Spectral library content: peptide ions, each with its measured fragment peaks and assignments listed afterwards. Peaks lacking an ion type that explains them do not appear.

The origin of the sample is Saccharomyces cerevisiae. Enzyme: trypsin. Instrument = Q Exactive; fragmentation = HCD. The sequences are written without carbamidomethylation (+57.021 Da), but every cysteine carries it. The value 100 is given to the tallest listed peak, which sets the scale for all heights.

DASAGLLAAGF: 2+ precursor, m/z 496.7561
120.081 (75) = imm(F)
129.066 (4) = int. AG
143.081 (5) = int. AA
143.118 (3) = int. GL-CO
157.133 (4) = int. LA-CO
159.076 (28) = a2+
166.086 (100) = y1+
171.113 (3) = int. GL
185.128 (12) = int. LA
187.071 (15) = b2+
200.103 (5) = int. AAG
216.098 (5) = int. SAG
223.108 (66) = y2+
242.150 (8) = int. AGL
256.093 (14) = b3-H2O+
256.165 (6) = int. LAA
274.103 (6) = b3+
284.197 (6) = int. GLL
294.144 (13) = y3+
313.187 (6) = int. LAAG
327.129 (4) = b4-H2O+
329.181 (6) = int. SAGL
355.234 (4) = int. AGLL
365.182 (5) = y4+
384.151 (3) = b5-H2O+
402.161 (10) = b5+
478.265 (5) = y5+
487.252 (3) = a6+
515.244 (9) = b6+
610.320 (6) = b7-H2O+
628.328 (6) = b7+
681.357 (3) = b8-H2O+
699.367 (3) = b8+
Confidence: high, 99%